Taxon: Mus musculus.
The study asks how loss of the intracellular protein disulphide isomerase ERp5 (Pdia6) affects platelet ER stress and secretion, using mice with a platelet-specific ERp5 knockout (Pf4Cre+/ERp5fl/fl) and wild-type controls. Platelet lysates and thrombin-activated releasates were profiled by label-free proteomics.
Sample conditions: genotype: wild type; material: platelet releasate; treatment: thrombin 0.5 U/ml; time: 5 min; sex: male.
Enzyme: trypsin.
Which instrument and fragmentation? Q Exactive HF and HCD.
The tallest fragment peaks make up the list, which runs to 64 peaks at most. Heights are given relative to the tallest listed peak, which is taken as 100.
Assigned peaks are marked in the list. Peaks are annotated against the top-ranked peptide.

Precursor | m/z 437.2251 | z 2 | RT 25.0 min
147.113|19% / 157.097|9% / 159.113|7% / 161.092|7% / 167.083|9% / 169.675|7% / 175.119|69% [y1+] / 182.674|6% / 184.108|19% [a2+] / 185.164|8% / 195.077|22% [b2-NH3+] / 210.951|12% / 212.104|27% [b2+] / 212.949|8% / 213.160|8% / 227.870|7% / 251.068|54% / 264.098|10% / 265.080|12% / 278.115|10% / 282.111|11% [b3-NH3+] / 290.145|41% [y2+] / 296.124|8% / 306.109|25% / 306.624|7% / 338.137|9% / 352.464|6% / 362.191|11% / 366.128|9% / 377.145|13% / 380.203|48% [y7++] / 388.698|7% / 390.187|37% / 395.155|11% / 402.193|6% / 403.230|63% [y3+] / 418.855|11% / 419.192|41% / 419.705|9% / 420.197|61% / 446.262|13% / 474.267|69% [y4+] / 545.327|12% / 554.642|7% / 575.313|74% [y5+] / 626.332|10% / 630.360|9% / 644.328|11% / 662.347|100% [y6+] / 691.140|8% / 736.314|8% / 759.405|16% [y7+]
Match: NPSTALDR, probability 0.99
Calculated monoisotopic mass: 872.4352 Da
Mass error: +0.5 ppm
Share of listed intensity explained: 51%
Bonds covered: 7 of 7
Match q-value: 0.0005
Protein: Regenerating islet-derived protein 3-beta (Reg3b, P35230)
Organism: Mus musculus
Order not shown by the fragments: none